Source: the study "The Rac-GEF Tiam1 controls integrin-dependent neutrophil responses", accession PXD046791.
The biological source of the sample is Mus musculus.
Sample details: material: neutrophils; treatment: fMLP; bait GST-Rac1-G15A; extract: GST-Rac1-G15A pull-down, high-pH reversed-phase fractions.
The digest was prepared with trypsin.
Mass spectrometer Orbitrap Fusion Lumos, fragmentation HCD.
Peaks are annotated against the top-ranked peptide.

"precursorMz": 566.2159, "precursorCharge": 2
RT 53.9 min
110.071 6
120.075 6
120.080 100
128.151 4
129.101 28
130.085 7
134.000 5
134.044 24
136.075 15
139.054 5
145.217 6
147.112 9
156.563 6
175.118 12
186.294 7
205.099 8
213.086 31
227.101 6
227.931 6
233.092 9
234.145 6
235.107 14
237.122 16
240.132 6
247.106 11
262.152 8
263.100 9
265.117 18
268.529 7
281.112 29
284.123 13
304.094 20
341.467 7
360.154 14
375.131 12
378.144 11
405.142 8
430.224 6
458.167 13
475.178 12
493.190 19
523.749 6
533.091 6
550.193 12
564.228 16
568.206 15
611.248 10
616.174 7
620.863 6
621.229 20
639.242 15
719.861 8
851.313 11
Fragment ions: y1+ (134.044), y2+ (281.112), y4+ (493.190), y5+ (564.228), b2+ (265.117), b5+ (568.206), b6+ (639.242), b8+ (851.313), y2-H2O+ (263.100), y4-H2O+ (475.178), b2-H2O+ (247.106), b3-H2O+ (378.144), b5-H2O+ (550.193), b6-H2O+ (621.229), a2+ (237.122), a6+ (611.248), int TM-CO (205.099), int PD (213.086), int TM (233.092), int DAP (284.123), int MGD (304.094), int PDF (360.154), int MGDA (375.131), int TMGD (405.142), immonium F (120.080), immonium Y (136.075)
Best hit: YTMGDAPDFD (prob. 99%)
Formula: C49H66N10O19S; Calculated mass: 1130.4226 Da; Precursor error: -4.8 ppm; Share of listed intensity explained: 69%; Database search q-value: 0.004